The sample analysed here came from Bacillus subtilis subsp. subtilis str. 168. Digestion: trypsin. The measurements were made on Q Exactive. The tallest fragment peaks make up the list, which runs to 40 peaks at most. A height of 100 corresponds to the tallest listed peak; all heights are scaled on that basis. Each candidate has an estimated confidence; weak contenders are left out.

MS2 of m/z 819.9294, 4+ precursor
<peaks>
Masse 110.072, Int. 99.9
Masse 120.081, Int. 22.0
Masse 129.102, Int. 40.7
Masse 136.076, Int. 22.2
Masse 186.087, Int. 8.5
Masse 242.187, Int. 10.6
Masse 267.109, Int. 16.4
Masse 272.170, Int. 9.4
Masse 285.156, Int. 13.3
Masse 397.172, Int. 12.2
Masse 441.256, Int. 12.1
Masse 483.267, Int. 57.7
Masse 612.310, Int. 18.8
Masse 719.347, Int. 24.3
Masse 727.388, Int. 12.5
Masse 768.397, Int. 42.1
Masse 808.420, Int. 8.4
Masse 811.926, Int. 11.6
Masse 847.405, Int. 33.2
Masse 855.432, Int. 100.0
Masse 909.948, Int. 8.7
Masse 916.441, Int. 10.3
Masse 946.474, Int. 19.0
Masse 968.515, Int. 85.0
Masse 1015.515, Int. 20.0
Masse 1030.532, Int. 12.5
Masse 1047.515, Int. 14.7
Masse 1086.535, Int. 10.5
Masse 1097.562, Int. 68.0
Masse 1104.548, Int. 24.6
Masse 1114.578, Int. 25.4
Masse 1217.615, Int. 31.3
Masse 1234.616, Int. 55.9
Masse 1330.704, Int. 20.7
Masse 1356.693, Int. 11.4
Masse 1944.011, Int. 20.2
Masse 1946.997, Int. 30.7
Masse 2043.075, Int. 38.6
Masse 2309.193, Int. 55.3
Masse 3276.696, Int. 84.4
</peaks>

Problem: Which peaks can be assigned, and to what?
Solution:
y2: 272.170
y4: 483.267
y5: 612.310
y7: 768.397
y8: 855.432
y9: 968.515
y10: 1097.562
y11: 1234.616
y17^2+: 909.948
y18: 1946.997
y19^2+: 1030.532
b4: 441.256
b6: 719.347
b7: 847.405
b8: 946.474
b9: 1047.515
b10: 1104.548
b11: 1217.615
b12: 1330.704
b18: 1944.011
b19: 2043.075
b20^3+: 727.388
b21: 2309.193
b10-H2O: 1086.535
precursor: 3276.696
LK internal: 242.187
HE internal: 267.109
NGL internal: 285.156
imm. H: 110.072
imm. Y: 136.076

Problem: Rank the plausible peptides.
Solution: {"RNGLYDQVTGILKEEGAVVHELSGVEPNPR": 0.99}

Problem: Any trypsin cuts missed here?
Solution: Uncut after R1 and K13; total 2.

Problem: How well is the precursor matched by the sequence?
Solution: The calculated m/z equals 819.9297; accordingly, the error equals -0.4 ppm.

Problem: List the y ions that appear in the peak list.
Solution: y2, y4, y5, y7, y8, y9, y10, y11, y17, y18 and y19.

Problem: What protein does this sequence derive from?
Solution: Probable NADH-dependent butanol dehydrogenase 2 (yugK, O05240), residues 44 to 73.